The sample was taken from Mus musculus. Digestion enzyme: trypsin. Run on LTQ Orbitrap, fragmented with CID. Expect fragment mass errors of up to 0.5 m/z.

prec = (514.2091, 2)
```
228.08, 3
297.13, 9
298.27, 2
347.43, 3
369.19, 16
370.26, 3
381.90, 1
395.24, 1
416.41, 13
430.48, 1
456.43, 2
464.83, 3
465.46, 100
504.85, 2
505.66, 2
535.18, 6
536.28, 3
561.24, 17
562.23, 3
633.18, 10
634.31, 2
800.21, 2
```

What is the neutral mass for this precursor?
Mass (neutral) 1026.404 Da, computed as (m/z − 1.00728) × 2.

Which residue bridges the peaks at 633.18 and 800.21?
The gap amounts to 167.03; the matching residue is serine (S) with phosphorylation at residue mass 167.00.

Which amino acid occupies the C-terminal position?
Residue: arginine (R).

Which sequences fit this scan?
RAS(ph)PS(ph)PPR
Certainty: near certain, 99%

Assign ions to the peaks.
228.08 b2+; 297.13 b3-H3PO4+; 369.19 y3+; 370.26 y3+ M+1; 465.46 prec-H3PO4++; 535.18 y5-H3PO4+; 561.24 b5-H3PO4+; 562.23 b5-H3PO4+ M+1; 633.18 y5+; 634.31 y5+ M+1; 800.21 y6+

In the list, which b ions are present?
b2.

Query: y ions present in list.
y3, y5 and y6.